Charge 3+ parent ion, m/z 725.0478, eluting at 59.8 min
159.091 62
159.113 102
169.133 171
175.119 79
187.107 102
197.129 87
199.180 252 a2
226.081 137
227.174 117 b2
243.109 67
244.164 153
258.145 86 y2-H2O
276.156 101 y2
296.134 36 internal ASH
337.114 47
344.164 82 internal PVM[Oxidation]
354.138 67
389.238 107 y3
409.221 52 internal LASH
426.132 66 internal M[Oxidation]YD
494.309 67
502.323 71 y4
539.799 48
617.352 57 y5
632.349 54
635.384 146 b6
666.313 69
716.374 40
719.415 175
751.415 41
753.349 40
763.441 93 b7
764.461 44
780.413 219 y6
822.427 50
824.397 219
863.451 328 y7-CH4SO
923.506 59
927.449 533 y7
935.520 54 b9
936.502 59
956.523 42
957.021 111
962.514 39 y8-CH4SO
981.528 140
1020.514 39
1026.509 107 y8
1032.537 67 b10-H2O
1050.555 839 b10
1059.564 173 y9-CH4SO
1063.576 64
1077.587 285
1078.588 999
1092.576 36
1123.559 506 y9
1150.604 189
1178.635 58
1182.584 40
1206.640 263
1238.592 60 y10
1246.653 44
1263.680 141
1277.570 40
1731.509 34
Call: LLASHLQTADPVM[Oxidation]YDIIEK (prob. 99%)
Elemental formula: C97H157N23O31S
Error: +3.6 ppm
Share of listed intensity explained: 48%
Bond coverage: 12 of 18
Source protein: Serine hydroxymethyltransferase (SMACR_07643, A0A8S8ZYD5)
Residues: 73-91
Species: Sordaria macrospora
Observed mass: 2172.122 Da
Order not fixed by the main ion series: A3-L6, T8-A9, E18-K19

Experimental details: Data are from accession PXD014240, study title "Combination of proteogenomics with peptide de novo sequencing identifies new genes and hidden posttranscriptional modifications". Origin (species): Sordaria macrospora. Conditions of this sample: strain: R19027 (wild type); genotype: wild type; genome: PRJNA391581; material: mycelium; time: 7 days; medium: BMM liquid medium; method: trypsin digestion, pH 8. Proteins were subjected to digestion with trypsin.